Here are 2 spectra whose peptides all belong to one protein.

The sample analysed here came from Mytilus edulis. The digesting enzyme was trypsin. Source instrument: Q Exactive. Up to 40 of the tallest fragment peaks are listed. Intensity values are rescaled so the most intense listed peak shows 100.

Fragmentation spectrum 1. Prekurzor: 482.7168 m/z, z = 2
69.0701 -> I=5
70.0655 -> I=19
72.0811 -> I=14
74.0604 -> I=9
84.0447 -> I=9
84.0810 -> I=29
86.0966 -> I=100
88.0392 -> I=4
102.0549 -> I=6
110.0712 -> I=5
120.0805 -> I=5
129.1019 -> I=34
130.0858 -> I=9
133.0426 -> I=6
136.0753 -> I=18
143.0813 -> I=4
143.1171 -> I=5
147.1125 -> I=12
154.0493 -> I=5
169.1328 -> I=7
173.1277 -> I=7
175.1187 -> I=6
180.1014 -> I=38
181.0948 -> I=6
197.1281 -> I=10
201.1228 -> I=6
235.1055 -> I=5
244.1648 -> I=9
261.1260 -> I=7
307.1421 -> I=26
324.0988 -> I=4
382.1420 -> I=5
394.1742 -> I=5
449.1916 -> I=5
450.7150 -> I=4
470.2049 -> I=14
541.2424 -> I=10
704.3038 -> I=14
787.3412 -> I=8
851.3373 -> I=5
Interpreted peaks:
m/z 147.1125: y1
m/z 307.1421: y2
m/z 470.2049: y3
m/z 541.2424: y4
m/z 704.3038: y5
m/z 851.3373: y6
m/z 261.1260: b2
m/z 129.1019: y1-H2O
m/z 130.0858: y1-NH3
m/z 787.3412: y6-CH4SO
m/z 197.1281: b2-CH4SO
m/z 450.7150: precursor-CH4SO^2+
m/z 235.1055: internal YA
m/z 324.0988: internal YC[Carbamidomethyl]
m/z 382.1420: internal M[Oxidation]YA
m/z 84.0810: immonium K-NH3
m/z 86.0966: immonium L/I
m/z 133.0426: immonium C(cam)
m/z 136.0753: immonium Y
Peptide: IM[Oxidation]YAYC[Carbamidomethyl]K
Estimated confidence: 99%

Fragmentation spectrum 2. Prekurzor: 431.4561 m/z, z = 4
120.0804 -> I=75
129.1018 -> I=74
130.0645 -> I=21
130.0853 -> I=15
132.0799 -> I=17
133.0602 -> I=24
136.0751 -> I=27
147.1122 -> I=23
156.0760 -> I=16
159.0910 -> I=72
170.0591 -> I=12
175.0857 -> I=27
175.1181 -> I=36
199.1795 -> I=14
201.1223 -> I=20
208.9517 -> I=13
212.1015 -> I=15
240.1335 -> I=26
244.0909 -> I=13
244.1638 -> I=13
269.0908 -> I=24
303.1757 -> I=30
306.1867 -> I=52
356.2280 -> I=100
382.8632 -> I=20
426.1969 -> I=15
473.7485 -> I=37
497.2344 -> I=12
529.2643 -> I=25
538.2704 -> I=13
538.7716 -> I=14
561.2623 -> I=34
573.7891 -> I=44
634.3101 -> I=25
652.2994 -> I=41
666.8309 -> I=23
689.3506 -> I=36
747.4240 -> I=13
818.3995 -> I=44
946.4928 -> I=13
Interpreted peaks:
m/z 175.1181: y1
m/z 303.1757: y2
m/z 561.2623: y4
m/z 689.3506: y5
m/z 818.3995: y6
m/z 946.4928: y7
m/z 473.7485: y7^2+
m/z 538.2704: y8^2+
m/z 573.7891: y9^2+
m/z 382.8632: y9^3+
m/z 666.8309: y10^2+
m/z 244.0909: b2
m/z 529.2643: y8-H2O^2+
m/z 120.0804: immonium F
m/z 159.0910: immonium W
m/z 538.7716: y8^2+ iso1
Peptide: DQFWAEKEKEEQR
Estimated confidence: 99%

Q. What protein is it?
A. DBNL (MEDL_67704, A0A8S3VMV7).

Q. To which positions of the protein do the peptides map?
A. IMYAYCK (62-68), DQFWAEKEKEEQR (209-221).

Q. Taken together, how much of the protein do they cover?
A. Together they cover 20 out of 548 residues (4%).